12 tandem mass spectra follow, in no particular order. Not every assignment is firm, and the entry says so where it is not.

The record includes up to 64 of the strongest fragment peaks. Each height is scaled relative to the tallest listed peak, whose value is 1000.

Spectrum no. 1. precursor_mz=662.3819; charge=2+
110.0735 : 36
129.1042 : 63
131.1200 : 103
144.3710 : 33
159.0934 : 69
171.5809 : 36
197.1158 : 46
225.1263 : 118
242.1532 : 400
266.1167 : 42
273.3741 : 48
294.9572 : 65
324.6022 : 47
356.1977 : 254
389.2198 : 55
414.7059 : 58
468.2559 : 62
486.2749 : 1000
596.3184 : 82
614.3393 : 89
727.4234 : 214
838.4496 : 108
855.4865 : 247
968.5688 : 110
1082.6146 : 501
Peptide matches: unidentified

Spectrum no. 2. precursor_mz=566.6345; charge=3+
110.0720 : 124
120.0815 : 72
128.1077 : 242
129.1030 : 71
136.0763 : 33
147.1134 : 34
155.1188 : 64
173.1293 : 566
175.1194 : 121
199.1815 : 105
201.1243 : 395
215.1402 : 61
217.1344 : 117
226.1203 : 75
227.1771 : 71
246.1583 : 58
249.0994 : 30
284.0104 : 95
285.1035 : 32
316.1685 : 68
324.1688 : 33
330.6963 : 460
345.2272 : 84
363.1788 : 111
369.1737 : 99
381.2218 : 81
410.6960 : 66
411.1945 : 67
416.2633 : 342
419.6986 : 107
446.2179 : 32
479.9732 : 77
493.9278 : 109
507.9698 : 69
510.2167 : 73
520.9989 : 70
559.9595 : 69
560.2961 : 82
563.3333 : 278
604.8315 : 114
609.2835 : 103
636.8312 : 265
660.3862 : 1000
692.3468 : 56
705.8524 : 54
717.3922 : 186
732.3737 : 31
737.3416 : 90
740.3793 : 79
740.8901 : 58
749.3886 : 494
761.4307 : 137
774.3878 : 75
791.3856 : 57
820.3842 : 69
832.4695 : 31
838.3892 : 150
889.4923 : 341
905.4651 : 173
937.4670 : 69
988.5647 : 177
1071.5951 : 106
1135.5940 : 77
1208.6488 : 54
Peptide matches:
1) VTPQHM[Oxidation]VGATPFAVAR - almost certain, 99%
Matched intensity: 71%
Cleavages seen: 13 of 15
Residues the ladder does not order: V1-T2, P3-Q4
Annotated peaks: 110.0720 (immonium H) | 120.0815 (immonium F) | 173.1293 (a2) | 175.1194 (y1) | 201.1243 (b2) | 226.1203 (int. PQ) | 246.1583 (y2) | 285.1035 (int. HM[Oxidation]) | 316.1685 (int. PFA) | 330.6963 (y6²⁺) | 345.2272 (y3) | 363.1788 (int. PQH) | 381.2218 (y7²⁺) | 416.2633 (y4) | 510.2167 (int. PQHM[Oxidation]) | 563.3333 (y5) | 604.8315 (y12-CH4SO²⁺) | 609.2835 (int. PQHM[Oxidation]V) | 636.8312 (y12²⁺) | 660.3862 (y6) | 692.3468 (y13-NH3²⁺) | 717.3922 (y14-CH4SO²⁺) | 740.3793 (y14-H2O²⁺) | 749.3886 (y14²⁺) | 761.4307 (y7) | 791.3856 (b7-H2O) | 832.4695 (y8) | 889.4923 (y9) | 937.4670 (b9) | 988.5647 (y10) | 1071.5951 (y11-CH4SO) | 1135.5940 (y11)

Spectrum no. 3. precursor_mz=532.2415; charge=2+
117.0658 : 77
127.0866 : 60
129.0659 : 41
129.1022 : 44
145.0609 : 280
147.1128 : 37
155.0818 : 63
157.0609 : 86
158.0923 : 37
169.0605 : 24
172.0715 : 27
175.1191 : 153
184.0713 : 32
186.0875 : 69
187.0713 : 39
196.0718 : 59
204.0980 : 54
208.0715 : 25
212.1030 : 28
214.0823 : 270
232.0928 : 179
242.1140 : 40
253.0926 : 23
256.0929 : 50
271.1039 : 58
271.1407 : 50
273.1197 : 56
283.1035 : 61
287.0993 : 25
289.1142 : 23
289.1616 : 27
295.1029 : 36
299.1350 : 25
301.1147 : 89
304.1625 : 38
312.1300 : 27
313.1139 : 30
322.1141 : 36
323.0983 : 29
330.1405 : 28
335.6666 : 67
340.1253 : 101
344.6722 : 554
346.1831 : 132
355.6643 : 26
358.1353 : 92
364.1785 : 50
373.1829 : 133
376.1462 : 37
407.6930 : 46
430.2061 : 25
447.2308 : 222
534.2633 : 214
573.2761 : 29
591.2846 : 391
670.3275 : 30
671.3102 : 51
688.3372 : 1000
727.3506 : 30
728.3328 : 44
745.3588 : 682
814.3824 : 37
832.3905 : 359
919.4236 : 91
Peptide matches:
1) SGSSGPGSTGNR - almost certain, 99%
Matched intensity: 84%
Cleavages seen: 10 of 11
Residues the ladder does not order: S1-G2
Annotated peaks: 117.0658 (a2) | 127.0866 (int. GP-CO) | 145.0609 (b2) | 155.0818 (int. GP) | 158.0923 (y1-NH3) | 172.0715 (int. GN) | 175.1191 (y1) | 204.0980 (a3) | 212.1030 (int. GPG) | 214.0823 (b3-H2O) | 232.0928 (b3) | 242.1140 (int. SGP) | 273.1197 (int. TGN) | 289.1142 (int. GSSG) | 289.1616 (y2) | 299.1350 (int. SGPG) | 301.1147 (b4-H2O) | 335.6666 (y7-H2O²⁺) | 344.6722 (y7²⁺) | 346.1831 (y3) | 358.1353 (b5-H2O) | 364.1785 (y8-H2O²⁺) | 373.1829 (y8²⁺) | 376.1462 (b5) | 407.6930 (y9-H2O²⁺) | 430.2061 (y4-NH3) | 447.2308 (y4) | 534.2633 (y5) | 573.2761 (y6-H2O) | 591.2846 (y6) | 670.3275 (y7-H2O) | 671.3102 (y7-NH3) | 688.3372 (y7) | 727.3506 (y8-H2O) | 728.3328 (y8-NH3) | 745.3588 (y8) | 814.3824 (y9-H2O) | 832.3905 (y9) | 919.4236 (y10)

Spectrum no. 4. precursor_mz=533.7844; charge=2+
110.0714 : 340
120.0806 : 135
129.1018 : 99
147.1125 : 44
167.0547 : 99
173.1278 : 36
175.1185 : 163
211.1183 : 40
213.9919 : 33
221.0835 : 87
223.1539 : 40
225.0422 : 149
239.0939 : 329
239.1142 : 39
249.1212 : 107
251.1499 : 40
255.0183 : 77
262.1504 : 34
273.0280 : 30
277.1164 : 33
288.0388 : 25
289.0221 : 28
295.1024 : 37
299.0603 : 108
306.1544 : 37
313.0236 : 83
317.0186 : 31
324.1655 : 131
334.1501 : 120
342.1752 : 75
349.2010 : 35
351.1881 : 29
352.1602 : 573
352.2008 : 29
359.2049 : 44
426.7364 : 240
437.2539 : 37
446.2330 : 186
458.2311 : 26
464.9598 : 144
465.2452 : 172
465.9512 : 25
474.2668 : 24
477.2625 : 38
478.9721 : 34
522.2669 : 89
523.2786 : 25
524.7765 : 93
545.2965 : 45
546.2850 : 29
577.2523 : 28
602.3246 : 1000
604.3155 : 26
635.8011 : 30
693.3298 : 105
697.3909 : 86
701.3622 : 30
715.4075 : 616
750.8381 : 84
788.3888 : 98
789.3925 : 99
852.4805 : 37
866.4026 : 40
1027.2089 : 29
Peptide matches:
1) [Acetyl]-ATHLGVSPSR - almost certain, 99%
Matched intensity: 62%
Cleavages seen: 9 of 9
Residues the ladder does not order: none
Annotated peaks: 110.0714 (immonium H) | 175.1185 (y1) | 211.1183 (int. TH-CO) | 223.1539 (int. HL-CO) | 239.1142 (int. TH) | 251.1499 (int. HL) | 262.1504 (y2) | 324.1655 (a3) | 334.1501 (b3-H2O) | 342.1752 (y3-NH3) | 349.2010 (y7-H2O²⁺) | 352.1602 (b3) | 359.2049 (y3) | 426.7364 (y8²⁺) | 446.2330 (y4) | 465.2452 (b4) | 477.2625 (y9²⁺) | 522.2669 (b5) | 524.7765 (prec-H2O²⁺) | 545.2965 (y5) | 602.3246 (y6) | 697.3909 (y7-H2O) | 715.4075 (y7)

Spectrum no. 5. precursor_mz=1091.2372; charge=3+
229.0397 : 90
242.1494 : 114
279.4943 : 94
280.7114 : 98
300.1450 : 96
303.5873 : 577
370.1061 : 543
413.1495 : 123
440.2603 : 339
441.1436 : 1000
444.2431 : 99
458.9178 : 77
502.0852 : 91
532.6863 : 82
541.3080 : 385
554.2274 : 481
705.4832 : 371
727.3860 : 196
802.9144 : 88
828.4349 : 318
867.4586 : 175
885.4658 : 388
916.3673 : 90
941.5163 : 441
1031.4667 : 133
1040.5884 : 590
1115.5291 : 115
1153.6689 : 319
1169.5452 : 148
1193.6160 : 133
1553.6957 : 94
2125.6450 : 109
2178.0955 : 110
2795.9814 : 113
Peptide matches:
1) TTLQPGSSIPPYNTEVTETTIVITWTPAPR via the M+1 peak - highly likely, 90%
Matched intensity: 38%
Cleavages seen: 8 of 29
Residues the ladder does not order: T1-Q4, P5-I9, P10-T20, W25-T26, P27-R30
Annotated peaks: 242.1494 (int. LQ) | 440.2603 (y4) | 444.2431 (b4) | 727.3860 (y6) | 828.4349 (y7) | 867.4586 (b9-H2O) | 885.4658 (b9) | 941.5163 (y8) | 1040.5884 (y9) | 1153.6689 (y10) | 1193.6160 (y21²⁺)

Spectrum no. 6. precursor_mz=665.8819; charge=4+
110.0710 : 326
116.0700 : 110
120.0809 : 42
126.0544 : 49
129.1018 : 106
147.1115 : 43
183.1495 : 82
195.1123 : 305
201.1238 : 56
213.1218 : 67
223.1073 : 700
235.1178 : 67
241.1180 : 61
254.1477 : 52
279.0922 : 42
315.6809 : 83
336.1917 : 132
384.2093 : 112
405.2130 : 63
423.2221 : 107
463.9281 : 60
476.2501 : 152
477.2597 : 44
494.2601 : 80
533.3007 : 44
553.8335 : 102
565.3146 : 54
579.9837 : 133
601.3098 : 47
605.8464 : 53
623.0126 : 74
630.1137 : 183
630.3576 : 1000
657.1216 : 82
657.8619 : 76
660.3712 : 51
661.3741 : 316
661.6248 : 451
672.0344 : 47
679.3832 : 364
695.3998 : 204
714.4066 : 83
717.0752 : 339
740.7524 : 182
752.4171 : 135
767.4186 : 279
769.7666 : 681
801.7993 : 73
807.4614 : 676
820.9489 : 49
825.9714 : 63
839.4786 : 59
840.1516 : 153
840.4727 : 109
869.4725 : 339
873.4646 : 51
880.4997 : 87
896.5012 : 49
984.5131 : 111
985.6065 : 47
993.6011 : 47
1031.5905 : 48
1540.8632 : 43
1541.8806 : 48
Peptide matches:
1) [Acetyl]-TPLSALGLKPHNPADILLHPTGVTR - highly likely, 90%
Matched intensity: 77%
Cleavages seen: 17 of 24
Residues the ladder does not order: L8-K9, P13-D15, T21-R25
Annotated peaks: 110.0710 (immonium H) | 116.0700 (a1) | 201.1238 (int. LS) | 213.1218 (a2) | 223.1073 (b2-H2O) | 235.1178 (int. PH) | 241.1180 (b2) | 315.6809 (y6²⁺) | 336.1917 (b3-H2O) | 384.2093 (y7²⁺) | 423.2221 (b4-H2O) | 463.9281 (y13³⁺) | 494.2601 (b5-H2O) | 533.3007 (y5) | 553.8335 (y10²⁺) | 579.9837 (y16³⁺) | 605.8464 (y23⁴⁺) | 630.1137 (y24⁴⁺) | 630.3576 (y6) | 660.3712 (y18³⁺) | 661.3741 (prec-H2O⁴⁺) | 661.6248 (prec-NH3⁴⁺) | 679.3832 (y19³⁺) | 695.3998 (y13²⁺) | 717.0752 (y20³⁺) | 740.7524 (y21³⁺) | 752.4171 (y14²⁺) | 767.4186 (y7) | 769.7666 (y22³⁺) | 807.4614 (y23³⁺) | 820.9489 (y15²⁺) | 869.4725 (y16²⁺) | 880.4997 (y8) | 993.6011 (y9)

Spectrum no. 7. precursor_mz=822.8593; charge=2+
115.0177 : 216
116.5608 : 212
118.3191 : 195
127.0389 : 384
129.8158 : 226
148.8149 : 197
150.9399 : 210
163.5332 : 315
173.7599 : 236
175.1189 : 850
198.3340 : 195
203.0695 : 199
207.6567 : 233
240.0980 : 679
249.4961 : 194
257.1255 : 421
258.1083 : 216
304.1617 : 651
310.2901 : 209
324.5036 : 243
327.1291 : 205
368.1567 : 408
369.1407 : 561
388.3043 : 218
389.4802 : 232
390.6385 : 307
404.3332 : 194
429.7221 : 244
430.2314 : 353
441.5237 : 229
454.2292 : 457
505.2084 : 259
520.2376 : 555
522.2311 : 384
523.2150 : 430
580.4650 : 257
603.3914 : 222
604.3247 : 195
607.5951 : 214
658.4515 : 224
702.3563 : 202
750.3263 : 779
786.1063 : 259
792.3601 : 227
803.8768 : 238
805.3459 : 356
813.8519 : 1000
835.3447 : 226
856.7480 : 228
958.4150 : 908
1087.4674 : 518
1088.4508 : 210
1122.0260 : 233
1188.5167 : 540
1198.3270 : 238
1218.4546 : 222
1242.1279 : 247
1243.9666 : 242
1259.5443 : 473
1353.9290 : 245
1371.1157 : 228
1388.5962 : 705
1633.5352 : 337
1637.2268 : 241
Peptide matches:
1) QQEATEHATESEER - almost certain, 99%
Matched intensity: 43%
Cleavages seen: 9 of 13
Residues the ladder does not order: H7-A8, T9-E10, S11-E12
Annotated peaks: 175.1189 (y1) | 240.0980 (b2-NH3) | 257.1255 (b2) | 258.1083 (int. QE) | 304.1617 (y2) | 368.1567 (b3-H2O) | 369.1407 (b3-NH3) | 520.2376 (y4) | 750.3263 (y6) | 813.8519 (prec-H2O²⁺) | 958.4150 (y8) | 1087.4674 (y9) | 1188.5167 (y10) | 1259.5443 (y11) | 1388.5962 (y12)

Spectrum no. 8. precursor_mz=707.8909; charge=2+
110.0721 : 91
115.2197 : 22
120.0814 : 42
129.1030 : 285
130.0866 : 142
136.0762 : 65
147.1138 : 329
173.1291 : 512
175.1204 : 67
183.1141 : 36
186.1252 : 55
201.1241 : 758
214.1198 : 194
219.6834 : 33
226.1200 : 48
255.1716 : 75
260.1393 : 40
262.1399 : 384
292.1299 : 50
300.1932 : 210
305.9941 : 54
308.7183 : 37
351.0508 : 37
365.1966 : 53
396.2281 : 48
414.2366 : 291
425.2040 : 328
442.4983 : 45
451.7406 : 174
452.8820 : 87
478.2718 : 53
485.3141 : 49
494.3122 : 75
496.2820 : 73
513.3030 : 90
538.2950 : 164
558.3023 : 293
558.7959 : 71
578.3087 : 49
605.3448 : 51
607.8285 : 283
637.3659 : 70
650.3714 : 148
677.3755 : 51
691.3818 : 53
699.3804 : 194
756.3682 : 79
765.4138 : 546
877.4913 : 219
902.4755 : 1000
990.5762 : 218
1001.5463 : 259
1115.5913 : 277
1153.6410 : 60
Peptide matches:
1) SLVNVHGAVLYDK - almost certain, 99%
Matched intensity: 87%
Cleavages seen: 10 of 12
Residues the ladder does not order: S1-L2, G7-A8
Annotated peaks: 110.0721 (immonium H) | 129.1030 (y1-H2O) | 130.0866 (y1-NH3) | 136.0762 (immonium Y) | 147.1138 (y1) | 173.1291 (a2) | 183.1141 (b2-H2O) | 186.1252 (int. VN-CO) | 201.1241 (b2) | 214.1198 (int. VN) | 262.1399 (y2) | 300.1932 (b3) | 365.1966 (int. VHGA) | 396.2281 (b4-H2O) | 414.2366 (b4) | 425.2040 (y3) | 451.7406 (y8²⁺) | 496.2820 (b5-NH3) | 513.3030 (b5) | 538.2950 (y4) | 558.3023 (y10²⁺) | 607.8285 (y11²⁺) | 637.3659 (y5) | 650.3714 (b6) | 699.3804 (prec-NH3²⁺) | 765.4138 (y7) | 877.4913 (b9) | 902.4755 (y8) | 990.5762 (b10) | 1001.5463 (y9) | 1115.5913 (y10) | 1153.6410 (b11)

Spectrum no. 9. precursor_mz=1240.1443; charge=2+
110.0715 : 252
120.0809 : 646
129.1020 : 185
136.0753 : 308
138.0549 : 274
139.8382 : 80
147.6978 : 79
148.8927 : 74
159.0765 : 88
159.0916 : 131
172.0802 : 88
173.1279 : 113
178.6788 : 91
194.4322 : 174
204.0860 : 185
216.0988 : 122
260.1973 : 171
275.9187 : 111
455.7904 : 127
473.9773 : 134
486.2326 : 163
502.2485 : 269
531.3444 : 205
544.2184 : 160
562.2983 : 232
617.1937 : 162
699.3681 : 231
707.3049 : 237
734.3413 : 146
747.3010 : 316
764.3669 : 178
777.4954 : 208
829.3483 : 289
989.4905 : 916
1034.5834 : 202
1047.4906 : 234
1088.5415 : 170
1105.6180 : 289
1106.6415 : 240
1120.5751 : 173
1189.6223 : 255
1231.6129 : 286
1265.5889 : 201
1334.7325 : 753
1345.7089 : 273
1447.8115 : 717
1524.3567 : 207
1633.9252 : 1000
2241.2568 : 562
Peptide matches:
1) NM[Oxidation]NSGNLVSVLTQAEGAFVASLIK - highly likely, 90%
Matched intensity: 43%
Cleavages seen: 9 of 23
Residues the ladder does not order: N1-L7, S9-V10, T12-Q13, E15-A17, F18-V19, A20-L22, I23-K24
Annotated peaks: 120.0809 (immonium F) | 129.1020 (y1-H2O) | 159.0765 (int. AS) | 260.1973 (y2) | 531.3444 (y5) | 617.1937 (b6-NH3) | 747.3010 (b7) | 777.4954 (y7) | 829.3483 (b8-NH3) | 1034.5834 (y10) | 1105.6180 (y11) | 1231.6129 (prec-NH3²⁺) | 1334.7325 (y13) | 1447.8115 (y14) | 1633.9252 (y16)

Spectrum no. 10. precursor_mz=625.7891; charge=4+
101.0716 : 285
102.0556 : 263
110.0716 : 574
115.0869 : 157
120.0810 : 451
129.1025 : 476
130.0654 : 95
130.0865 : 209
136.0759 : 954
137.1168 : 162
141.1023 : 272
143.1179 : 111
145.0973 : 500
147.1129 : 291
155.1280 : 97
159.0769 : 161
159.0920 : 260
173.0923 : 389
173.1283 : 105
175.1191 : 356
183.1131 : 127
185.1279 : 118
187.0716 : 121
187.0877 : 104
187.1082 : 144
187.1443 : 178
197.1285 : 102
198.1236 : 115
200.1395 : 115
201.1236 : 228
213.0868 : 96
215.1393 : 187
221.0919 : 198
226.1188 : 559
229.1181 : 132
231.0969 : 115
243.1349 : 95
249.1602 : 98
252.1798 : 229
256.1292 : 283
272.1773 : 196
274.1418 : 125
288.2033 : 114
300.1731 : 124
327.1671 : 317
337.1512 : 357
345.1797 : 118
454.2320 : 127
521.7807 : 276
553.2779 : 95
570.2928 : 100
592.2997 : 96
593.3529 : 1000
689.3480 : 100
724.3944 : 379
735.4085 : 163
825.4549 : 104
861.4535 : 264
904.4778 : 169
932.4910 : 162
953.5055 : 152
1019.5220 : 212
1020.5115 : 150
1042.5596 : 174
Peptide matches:
1) TATAPQLDDEEM[Oxidation]YSAHMPAHLR - almost certain, 99%
Matched intensity: 53%
Cleavages seen: 11 of 21
Residues the ladder does not order: T1-A2, P5-Q6, L7-Y13, P18-H20
Annotated peaks: 101.0716 (immonium Q) | 102.0556 (immonium E) | 110.0716 (immonium H) | 136.0759 (immonium Y) | 145.0973 (a2) | 159.0769 (int. SA) | 173.0923 (b2) | 175.1191 (y1) | 198.1236 (int. PQ-CO) | 201.1236 (int. LD-CO) | 226.1188 (int. PQ) | 229.1181 (int. LD) | 256.1292 (b3-H2O) | 274.1418 (b3) | 288.2033 (y2) | 327.1671 (b4-H2O) | 345.1797 (b4) | 454.2320 (int. PQLD) | 570.2928 (b6) | 593.3529 (y5) | 724.3944 (y6) | 861.4535 (y7) | 932.4910 (y8) | 1019.5220 (y9)

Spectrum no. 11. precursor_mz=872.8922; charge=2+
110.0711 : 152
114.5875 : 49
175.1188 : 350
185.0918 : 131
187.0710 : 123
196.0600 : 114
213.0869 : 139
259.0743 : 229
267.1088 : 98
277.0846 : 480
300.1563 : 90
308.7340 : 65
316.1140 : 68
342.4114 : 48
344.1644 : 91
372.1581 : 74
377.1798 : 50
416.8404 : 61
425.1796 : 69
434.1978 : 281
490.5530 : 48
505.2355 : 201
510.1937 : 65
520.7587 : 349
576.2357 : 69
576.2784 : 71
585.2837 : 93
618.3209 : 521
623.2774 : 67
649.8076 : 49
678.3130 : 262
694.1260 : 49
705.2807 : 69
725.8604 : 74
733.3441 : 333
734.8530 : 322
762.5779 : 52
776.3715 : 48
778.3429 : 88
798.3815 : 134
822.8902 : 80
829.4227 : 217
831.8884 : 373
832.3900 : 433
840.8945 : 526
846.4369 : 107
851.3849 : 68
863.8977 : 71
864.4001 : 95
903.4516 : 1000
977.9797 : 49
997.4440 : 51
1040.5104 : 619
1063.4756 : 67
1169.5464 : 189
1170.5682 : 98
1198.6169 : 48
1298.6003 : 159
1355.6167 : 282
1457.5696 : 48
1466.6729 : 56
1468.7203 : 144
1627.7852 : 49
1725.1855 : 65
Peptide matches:
1) EM[Oxidation]IGEEHGIDLAGSDR - almost certain, 99%
Matched intensity: 73%
Cleavages seen: 13 of 15
Residues the ladder does not order: E1-M2, S14-D15
Annotated peaks: 110.0711 (immonium H) | 175.1188 (y1) | 187.0710 (int. GE) | 213.0869 (b2-CH4SO) | 259.0743 (b2-H2O) | 267.1088 (int. EH) | 277.0846 (b2) | 300.1563 (int. IGE) | 316.1140 (int. GEE) | 372.1581 (b3-H2O) | 377.1798 (y3) | 434.1978 (y4) | 505.2355 (y5) | 520.7587 (y10²⁺) | 576.2357 (b5) | 576.2784 (y11-H2O²⁺) | 585.2837 (y11²⁺) | 618.3209 (y6) | 649.8076 (y12²⁺) | 678.3130 (y13²⁺) | 705.2807 (b6) | 725.8604 (y14-H2O²⁺) | 733.3441 (y7) | 734.8530 (y14²⁺) | 840.8945 (prec-CH4SO²⁺) | 846.4369 (y8) | 863.8977 (prec-H2O²⁺) | 864.4001 (prec-H2O²⁺ 13C) | 903.4516 (y9) | 1040.5104 (y10) | 1169.5464 (y11) | 1298.6003 (y12) | 1355.6167 (y13) | 1468.7203 (y14)

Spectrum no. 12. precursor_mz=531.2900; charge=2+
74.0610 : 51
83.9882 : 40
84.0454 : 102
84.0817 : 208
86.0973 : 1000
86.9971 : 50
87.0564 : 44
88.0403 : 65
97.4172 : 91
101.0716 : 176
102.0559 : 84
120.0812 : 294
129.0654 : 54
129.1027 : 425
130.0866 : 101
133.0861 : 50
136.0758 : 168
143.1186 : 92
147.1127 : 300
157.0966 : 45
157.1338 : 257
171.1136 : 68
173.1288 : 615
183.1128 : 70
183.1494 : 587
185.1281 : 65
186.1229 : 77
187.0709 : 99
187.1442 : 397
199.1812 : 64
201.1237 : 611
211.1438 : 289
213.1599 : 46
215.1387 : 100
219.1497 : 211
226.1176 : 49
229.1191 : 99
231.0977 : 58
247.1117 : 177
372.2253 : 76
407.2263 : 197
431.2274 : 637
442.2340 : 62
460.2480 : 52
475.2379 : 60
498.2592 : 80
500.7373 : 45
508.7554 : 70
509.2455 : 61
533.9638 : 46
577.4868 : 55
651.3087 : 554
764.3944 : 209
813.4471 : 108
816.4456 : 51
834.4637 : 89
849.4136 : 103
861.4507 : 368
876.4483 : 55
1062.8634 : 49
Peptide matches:
1) LSPLSRC[Carbamidomethyl]TK - highly likely, 90%
Matched intensity: 43%
Cleavages seen: 4 of 8
Residues the ladder does not order: L1-S2, S5-T8
Annotated peaks: 86.0973 (immonium L/I) | 130.0866 (y1-NH3) | 147.1127 (y1) | 173.1288 (a2) | 183.1128 (b2-H2O) | 201.1237 (b2) | 431.2274 (y7²⁺) | 651.3087 (y5) | 764.3944 (y6) | 861.4507 (y7)

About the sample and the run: The sample is from Homo sapiens. Fragmentation method: HCD.